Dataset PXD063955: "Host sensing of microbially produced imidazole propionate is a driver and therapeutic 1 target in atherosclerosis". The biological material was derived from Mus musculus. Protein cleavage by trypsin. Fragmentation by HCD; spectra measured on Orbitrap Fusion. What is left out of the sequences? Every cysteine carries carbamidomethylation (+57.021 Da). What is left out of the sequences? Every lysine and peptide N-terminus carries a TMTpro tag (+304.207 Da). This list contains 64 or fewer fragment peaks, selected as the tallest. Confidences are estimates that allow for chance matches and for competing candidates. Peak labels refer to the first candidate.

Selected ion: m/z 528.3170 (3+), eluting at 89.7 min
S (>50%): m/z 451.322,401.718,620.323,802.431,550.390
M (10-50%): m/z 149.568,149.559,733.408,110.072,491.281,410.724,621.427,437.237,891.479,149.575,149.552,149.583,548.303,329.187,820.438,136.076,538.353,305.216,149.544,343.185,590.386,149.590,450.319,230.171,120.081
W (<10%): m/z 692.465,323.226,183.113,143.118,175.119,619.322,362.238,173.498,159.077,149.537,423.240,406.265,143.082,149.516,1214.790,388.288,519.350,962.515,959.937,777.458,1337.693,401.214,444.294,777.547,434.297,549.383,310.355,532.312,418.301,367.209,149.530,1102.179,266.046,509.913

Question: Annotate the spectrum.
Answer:
451.32: y1
620.32: b3
802.43: b5-H2O
550.39: y2
733.41: b4
491.28: b2
621.43: y3
891.48: b6
820.44: b5
305.22: whole tag
692.47: y4
362.24: b1
159.08: int. SA
143.08: int. AA
962.52: b7
434.30: y1-NH3

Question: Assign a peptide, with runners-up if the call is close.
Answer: GEELSAAAVK 0.99